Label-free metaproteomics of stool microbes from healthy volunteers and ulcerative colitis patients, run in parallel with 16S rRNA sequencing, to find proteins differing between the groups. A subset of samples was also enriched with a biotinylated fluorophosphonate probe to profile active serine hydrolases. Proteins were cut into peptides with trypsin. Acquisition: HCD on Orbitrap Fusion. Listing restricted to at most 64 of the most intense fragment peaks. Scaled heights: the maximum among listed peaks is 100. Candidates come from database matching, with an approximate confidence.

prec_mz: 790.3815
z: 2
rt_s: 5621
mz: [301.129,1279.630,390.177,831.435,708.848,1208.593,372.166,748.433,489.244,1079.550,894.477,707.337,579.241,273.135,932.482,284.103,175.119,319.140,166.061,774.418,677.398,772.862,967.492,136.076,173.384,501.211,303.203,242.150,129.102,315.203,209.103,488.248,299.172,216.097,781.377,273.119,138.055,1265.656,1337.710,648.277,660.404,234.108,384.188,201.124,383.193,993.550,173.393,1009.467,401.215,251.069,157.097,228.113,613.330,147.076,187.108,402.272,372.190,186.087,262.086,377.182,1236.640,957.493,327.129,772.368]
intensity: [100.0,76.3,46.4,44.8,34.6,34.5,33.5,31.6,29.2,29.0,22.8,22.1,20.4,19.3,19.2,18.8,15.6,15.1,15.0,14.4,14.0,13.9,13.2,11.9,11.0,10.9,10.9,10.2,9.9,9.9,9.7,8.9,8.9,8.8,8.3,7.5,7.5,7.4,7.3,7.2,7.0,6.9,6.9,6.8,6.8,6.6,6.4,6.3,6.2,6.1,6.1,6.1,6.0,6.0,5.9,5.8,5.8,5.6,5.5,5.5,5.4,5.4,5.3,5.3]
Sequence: YHAEFTPVFSPER (99%)
Formula: C74H102N18O21
Theoretical neutral mass: 1578.7467 Da
Matched intensity: 48%
Bond coverage: 9 of 12
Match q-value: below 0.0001
Observed mass: 1578.748 Da
Stretches of unproven order: P7-F9, P11-E12
Assigned peaks:
136.076 immonium Y
175.119 y1
209.103 internal HA
273.135 a2
301.129 b2
372.166 b3
384.188 y3-17
401.215 y3
488.248 y4
501.211 b4
648.277 b5
708.848 y12^2
781.377 precursor-18^2
831.435 y7
932.482 y8
1079.550 y9
1208.593 y10
1279.630 y11